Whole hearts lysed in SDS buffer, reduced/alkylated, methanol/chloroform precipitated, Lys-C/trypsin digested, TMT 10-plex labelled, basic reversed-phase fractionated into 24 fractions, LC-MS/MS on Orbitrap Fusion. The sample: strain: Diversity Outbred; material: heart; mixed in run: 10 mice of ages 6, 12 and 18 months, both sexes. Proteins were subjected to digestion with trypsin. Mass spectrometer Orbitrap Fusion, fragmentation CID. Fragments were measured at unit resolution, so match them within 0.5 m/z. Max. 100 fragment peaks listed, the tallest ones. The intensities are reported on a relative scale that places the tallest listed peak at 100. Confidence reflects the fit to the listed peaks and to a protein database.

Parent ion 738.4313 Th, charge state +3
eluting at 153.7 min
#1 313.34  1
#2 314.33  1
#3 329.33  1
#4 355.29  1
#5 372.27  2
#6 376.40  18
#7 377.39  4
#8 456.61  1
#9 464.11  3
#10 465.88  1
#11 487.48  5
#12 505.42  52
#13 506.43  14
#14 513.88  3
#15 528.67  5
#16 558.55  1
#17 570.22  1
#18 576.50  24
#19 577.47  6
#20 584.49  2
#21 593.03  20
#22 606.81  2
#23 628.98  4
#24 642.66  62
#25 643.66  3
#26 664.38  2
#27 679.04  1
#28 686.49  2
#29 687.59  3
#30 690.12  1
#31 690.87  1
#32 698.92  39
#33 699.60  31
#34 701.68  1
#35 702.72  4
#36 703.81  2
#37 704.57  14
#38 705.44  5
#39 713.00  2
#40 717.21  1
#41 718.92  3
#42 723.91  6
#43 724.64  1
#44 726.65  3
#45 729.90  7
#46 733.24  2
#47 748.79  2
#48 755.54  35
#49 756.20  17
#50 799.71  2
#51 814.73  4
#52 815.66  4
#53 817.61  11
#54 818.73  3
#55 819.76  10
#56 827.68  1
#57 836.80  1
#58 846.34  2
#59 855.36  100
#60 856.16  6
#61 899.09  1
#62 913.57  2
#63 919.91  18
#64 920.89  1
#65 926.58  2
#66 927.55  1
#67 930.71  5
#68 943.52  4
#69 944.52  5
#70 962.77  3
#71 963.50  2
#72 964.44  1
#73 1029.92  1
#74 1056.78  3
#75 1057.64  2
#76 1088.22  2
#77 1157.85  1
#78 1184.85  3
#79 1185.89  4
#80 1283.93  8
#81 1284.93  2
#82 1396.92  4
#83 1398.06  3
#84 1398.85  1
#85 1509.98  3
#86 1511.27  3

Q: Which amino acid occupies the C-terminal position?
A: Lysine (K)

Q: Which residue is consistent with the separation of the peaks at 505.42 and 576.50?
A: A difference of 71.08 is observed; it matches alanine (A), residue mass 71.04.

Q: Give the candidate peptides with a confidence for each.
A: (tmt)-LLQGGEVEEVILQAEK(tmt)
Chance of being right: 0.99
Not ruled out: none

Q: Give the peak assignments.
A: 855.36 (b_14++), 642.66 (b_10++), 505.42 (y_2), 698.92 (b_11++), 755.54 (b_12++), 576.50 (y_3), 593.03 (b_9++), 376.40 (y_1), 919.91 (b_15++), 506.43 (y_2 isotope), 704.57 (y_4), 817.61 (y_5), 819.76 (b_13++), 1283.93 (b_10), 577.47 (y_3 isotope), 930.71 (y_6), 705.44 (y_4 isotope), 487.48 (y_2-H2O), 815.66 (y_13++), 1396.92 (b_11), 377.39 (y_1 isotope), 1184.85 (b_9), 818.73 (y_5 isotope), 1398.06 (b_11 isotope), 687.59 (y_4-NH3), 1509.98 (b_12), 1284.93 (b_10 isotope), 686.49 (y_4-H2O)

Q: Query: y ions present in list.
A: y1, y2, y3, y4, y5, y6 and y13.